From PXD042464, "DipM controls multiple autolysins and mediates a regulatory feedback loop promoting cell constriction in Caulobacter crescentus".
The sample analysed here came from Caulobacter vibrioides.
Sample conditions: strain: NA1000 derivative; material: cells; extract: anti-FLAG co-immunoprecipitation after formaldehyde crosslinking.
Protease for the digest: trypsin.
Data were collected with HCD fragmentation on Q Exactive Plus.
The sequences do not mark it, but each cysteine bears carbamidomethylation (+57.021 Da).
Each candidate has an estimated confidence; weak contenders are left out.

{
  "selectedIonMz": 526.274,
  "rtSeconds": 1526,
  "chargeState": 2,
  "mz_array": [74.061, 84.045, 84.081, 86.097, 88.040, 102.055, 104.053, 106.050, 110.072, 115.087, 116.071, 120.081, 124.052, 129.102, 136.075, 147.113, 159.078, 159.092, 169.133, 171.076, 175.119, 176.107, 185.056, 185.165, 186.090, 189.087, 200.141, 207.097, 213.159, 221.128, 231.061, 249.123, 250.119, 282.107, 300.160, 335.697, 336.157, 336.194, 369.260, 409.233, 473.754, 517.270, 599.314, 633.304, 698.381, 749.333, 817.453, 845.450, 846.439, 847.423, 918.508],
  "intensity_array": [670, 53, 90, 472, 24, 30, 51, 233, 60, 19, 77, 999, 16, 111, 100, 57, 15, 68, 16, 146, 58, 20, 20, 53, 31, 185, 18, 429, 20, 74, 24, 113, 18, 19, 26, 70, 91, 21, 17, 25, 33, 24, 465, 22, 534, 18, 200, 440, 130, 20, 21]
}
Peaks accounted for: immonium T 74.061 | immonium L/I 86.097 | y1-H2O 88.040 | y1 106.050 | immonium F 120.081 | a2 185.165 | y2-H2O 189.087 | y2 207.097 | b2 213.159 | int. FT-CO 221.128 | int. DD 231.061 | int. FT 249.123 | b5^2 300.160 | y3-H2O 336.157 | b3 369.260 | b8^2 473.754 | prec-H2O^2 517.270 | b5 599.314 | b6 698.381 | a7 817.453 | b7 845.450
Peptide call: IVRDDVFTS 99%
Modified residues: none; Chemical formula: C46H74N12O16; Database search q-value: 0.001; Protein match: DNA-directed RNA polymerase subunit beta (rpoB, B8GZW7); Measured neutral mass: 1050.533 Da; Order not shown by the fragments: I1-V2